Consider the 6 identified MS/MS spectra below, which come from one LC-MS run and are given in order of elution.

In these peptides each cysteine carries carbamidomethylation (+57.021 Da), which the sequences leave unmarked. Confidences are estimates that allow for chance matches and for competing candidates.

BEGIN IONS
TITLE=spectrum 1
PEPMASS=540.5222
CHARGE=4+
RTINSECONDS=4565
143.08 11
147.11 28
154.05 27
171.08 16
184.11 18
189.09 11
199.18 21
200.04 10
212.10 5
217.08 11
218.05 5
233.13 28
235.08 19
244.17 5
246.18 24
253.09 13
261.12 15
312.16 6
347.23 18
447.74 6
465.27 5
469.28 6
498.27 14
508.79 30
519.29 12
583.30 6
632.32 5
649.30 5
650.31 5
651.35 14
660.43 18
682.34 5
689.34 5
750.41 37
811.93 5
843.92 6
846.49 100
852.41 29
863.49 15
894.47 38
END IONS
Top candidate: NPPYFEGM(ox)ALKPEAVHDVK at M+1 - strong
Matched peaks: 147.11 y1 | 184.11 a2 | 212.10 b2 | 246.18 y2 | 447.74 y8++ | 498.27 y4 | 651.35 y6-NH3 | 811.93 y15-CH4SO++ | 843.92 y15++ | 894.47 y8

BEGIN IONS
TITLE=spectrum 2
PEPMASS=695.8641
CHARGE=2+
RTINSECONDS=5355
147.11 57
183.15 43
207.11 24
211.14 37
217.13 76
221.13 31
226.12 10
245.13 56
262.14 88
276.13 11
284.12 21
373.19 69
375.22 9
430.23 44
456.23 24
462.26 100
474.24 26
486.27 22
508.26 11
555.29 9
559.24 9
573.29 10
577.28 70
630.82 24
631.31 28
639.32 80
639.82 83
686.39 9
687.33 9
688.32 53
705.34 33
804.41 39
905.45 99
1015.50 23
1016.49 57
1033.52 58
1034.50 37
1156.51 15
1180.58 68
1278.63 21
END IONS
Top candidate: IPFQTVQN(deam)SIDK - very strong
Matched peaks: 147.11 y1 | 183.15 a2 | 211.14 b2 | 217.13 internal PF-CO | 245.13 internal PF | 262.14 y2 | 276.13 internal FQ | 373.19 internal PFQ | 375.22 y3 | 462.26 y4 | 474.24 internal PFQT | 486.27 b4 | 508.26 y9-H2O++ | 577.28 y5 | 630.82 y11-NH3++ | 631.31 y11-NH3++ isotope | 639.32 y11++ | 639.82 y11++ isotope | 686.39 b6 | 687.33 y6-H2O | 688.32 y6-NH3 | 705.34 y6 | 804.41 y7 | 905.45 y8 | 1015.50 y9-H2O | 1016.49 b9 | 1033.52 y9 | 1180.58 y10

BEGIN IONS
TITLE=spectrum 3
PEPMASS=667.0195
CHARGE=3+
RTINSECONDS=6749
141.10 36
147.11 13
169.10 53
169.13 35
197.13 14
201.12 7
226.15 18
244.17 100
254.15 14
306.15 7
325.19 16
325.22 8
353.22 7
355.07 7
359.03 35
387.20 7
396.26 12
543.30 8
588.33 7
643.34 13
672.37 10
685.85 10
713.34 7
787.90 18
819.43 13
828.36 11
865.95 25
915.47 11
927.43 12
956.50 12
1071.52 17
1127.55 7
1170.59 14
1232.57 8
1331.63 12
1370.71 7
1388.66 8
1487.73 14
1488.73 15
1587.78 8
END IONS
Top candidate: APVGVGFTVVDHFTNNVPK at M+1 - very strong
Matched peaks: 141.10 a2 | 147.11 y1 | 169.10 b2 | 169.13 internal PV-CO | 197.13 internal PV | 201.12 internal TV | 226.15 y2-H2O | 244.17 y2 | 254.15 internal PVG | 306.15 internal GFT | 325.19 b4 | 325.22 y3-H2O | 353.22 internal PVGV | 672.37 y6 | 685.85 y12++ | 787.90 y14++ | 819.43 y7 | 865.95 y16++ | 915.47 y17++ | 956.50 y8 | 1071.52 y9 | 1170.59 y10 | 1370.71 y12

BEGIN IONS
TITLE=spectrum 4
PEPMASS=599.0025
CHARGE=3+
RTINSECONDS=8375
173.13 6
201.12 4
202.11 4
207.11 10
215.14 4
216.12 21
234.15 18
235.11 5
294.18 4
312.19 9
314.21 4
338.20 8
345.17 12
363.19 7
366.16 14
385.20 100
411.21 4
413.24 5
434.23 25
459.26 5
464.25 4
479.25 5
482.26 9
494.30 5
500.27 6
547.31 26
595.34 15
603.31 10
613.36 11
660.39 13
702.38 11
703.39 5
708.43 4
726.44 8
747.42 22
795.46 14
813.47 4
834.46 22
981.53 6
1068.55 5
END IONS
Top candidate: TPLTSILSFSSLLAESK at M+1 - very strong
Matched peaks: 173.13 internal SI-CO | 201.12 internal SI | 207.11 internal SF-CO | 215.14 internal LT | 234.15 y2 | 235.11 internal SF | 294.18 b3-H2O | 312.19 b3 | 314.21 internal SIL | 345.17 y3-H2O | 363.19 y3 | 413.24 b4 | 434.23 y4 | 482.26 b5-H2O | 500.27 b5 | 547.31 y5 | 595.34 b6-H2O | 613.36 b6 | 660.39 y6 | 708.43 b7-H2O | 726.44 b7 | 747.42 y7 | 795.46 b8-H2O | 813.47 b8 | 834.46 y8 | 981.53 y9 | 1068.55 y10

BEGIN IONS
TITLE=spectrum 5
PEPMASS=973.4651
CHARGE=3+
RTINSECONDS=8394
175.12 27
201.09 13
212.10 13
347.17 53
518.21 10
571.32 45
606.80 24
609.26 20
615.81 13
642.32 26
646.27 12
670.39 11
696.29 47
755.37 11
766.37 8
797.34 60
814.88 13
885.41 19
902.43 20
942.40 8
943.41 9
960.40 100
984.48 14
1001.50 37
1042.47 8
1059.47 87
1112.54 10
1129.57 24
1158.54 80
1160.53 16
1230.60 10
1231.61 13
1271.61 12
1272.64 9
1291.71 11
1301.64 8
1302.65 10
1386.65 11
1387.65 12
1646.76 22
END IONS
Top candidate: VGIGEANNFVQTAETDIVVYTSFDGDR at M+1 - very strong
Matched peaks: 175.12 y1 | 201.09 internal EA | 347.17 y3 | 609.26 y5 | 696.29 y6 | 755.37 b8 | 797.34 y7 | 885.41 b9-NH3 | 902.43 b9 | 942.40 y8-H2O | 943.41 y8-H2O isotope | 960.40 y8 | 984.48 b10-NH3 | 1001.50 b10 | 1059.47 y9 | 1112.54 b11-NH3 | 1129.57 b11 | 1158.54 y10 | 1230.60 b12 | 1231.61 b12 isotope | 1301.64 b13 | 1302.65 b13 isotope | 1386.65 y12 | 1387.65 y12 isotope | 1646.76 b16

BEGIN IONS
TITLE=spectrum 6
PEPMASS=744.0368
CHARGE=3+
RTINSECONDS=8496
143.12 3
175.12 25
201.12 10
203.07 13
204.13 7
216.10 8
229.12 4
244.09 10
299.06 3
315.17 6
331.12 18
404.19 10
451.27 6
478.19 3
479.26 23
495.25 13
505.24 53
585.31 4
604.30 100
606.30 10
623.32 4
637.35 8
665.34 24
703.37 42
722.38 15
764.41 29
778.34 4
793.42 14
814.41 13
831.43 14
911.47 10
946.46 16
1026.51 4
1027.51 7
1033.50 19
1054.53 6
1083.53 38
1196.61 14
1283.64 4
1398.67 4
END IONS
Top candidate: DLLHWVFDGLSDQVVTNDR at M+1 - very strong
Matched peaks: 175.12 y1 | 201.12 a2 | 203.07 internal SD | 216.10 internal TN | 229.12 b2 | 244.09 internal DQ | 315.17 internal VTN | 331.12 internal SDQ | 404.19 y3 | 451.27 a4 | 479.26 b4 | 505.24 y4 | 604.30 y5 | 637.35 a5 | 665.34 b5 | 703.37 y6 | 764.41 b6 | 831.43 y7 | 911.47 b7 | 946.46 y8 | 1026.51 b8 | 1027.51 b8 isotope | 1033.50 y9 | 1083.53 b9 | 1196.61 b10 | 1283.64 b11 | 1398.67 b12

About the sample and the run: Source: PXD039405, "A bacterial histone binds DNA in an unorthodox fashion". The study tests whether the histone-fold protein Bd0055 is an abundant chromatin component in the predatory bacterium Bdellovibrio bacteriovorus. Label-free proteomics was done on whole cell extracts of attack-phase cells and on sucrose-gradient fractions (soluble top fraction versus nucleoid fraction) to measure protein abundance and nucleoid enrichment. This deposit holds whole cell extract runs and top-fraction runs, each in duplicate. Conditions of this sample: organism: Bdellovibrio bacteriovorus; material: cells; extract: whole cell extract; method: Q Exactive, HCD, 120 min gradient. Protein digestion was performed with trypsin. The spectra were recorded with HCD fragmentation.